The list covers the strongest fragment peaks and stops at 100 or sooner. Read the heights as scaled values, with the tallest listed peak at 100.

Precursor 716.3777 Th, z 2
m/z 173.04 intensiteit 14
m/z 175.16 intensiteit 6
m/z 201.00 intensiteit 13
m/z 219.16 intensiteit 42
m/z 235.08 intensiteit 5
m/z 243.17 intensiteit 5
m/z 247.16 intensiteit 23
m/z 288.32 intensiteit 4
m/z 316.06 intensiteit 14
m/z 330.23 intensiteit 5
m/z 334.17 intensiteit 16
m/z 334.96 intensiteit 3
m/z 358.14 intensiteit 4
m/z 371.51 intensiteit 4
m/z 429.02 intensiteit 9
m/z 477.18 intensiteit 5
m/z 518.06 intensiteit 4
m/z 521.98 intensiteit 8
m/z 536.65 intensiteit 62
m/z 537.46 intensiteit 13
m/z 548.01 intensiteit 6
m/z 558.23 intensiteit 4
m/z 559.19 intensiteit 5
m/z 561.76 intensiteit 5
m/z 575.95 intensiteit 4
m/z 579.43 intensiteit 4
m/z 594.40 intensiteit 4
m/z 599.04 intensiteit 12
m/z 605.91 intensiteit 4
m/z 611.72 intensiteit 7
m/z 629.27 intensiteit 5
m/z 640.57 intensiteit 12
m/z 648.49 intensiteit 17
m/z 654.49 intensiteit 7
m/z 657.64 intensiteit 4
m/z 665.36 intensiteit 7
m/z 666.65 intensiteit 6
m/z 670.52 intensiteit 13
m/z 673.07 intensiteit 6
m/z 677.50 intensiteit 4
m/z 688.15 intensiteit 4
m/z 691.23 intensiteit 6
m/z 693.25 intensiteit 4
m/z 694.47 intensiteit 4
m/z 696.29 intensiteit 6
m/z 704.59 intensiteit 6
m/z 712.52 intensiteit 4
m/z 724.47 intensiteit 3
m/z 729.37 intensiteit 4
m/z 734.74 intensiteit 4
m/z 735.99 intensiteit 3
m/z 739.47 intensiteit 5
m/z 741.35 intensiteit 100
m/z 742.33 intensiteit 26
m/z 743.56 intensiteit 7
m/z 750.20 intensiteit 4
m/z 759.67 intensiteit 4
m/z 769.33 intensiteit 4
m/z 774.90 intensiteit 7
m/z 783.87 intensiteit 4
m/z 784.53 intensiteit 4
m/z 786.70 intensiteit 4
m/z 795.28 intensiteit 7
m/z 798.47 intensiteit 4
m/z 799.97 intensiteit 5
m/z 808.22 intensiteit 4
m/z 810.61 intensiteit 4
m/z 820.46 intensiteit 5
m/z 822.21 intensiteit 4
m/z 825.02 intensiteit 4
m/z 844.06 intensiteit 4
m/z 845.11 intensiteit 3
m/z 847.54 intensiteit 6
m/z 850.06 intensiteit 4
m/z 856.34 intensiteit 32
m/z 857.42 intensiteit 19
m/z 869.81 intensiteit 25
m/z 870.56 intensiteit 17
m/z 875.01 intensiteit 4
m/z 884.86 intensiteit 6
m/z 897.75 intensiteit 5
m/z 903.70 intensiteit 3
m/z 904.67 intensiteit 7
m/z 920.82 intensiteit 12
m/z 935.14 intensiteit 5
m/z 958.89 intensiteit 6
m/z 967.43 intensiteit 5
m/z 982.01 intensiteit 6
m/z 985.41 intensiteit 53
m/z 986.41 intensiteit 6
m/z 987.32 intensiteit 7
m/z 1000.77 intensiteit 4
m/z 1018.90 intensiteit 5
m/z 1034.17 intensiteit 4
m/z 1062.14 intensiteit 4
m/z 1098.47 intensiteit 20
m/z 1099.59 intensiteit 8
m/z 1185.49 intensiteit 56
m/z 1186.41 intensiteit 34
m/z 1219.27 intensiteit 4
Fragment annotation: {"175.16": "y1+ +R", "741.35": "y6+", "856.34": "y7+ +D", "985.41": "y8+ +E", "1098.47": "y9+ +L", "1185.49": "y10+ +S", "247.16": "b2+ +VF", "334.17": "b3+ +S", "691.23": "b6+ +LED", "967.43": "y8-H2O+", "316.06": "b3-H2O+", "558.23": "b5-H2O+", "219.16": "a2+", "429.02": "y7++ or b4-H2O+", "742.33": "y6+ isotope", "857.42": "y7+ isotope", "986.41": "y8+ isotope", "1099.59": "y9+ isotope", "1186.41": "y10+ isotope"}
Plausible peptides:
  VFSLEDPENIIR | 99%
PTMs: none
Chemical formula: C64H102N16O21
Theoretical neutral mass: 1430.7405 Da
Precursor mass error: +0.2 ppm
Explained intensity: 47%
Protein match: Uridylate kinase (pyrH, D6GRA2)
Residues the ladder does not order: V1-F2, P7-I11

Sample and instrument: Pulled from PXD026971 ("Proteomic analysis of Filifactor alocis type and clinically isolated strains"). The analysed material came from Filifactor alocis. Sample details: material: cells; medium: fastidious anaerobe agar; time: 3 days; extract: tryptic digest (PreOmics iST). Protease: trypsin. Spectra were recorded on Orbitrap Fusion using HCD fragmentation. Low-resolution MS/MS; allow 0.5 m/z on fragment masses.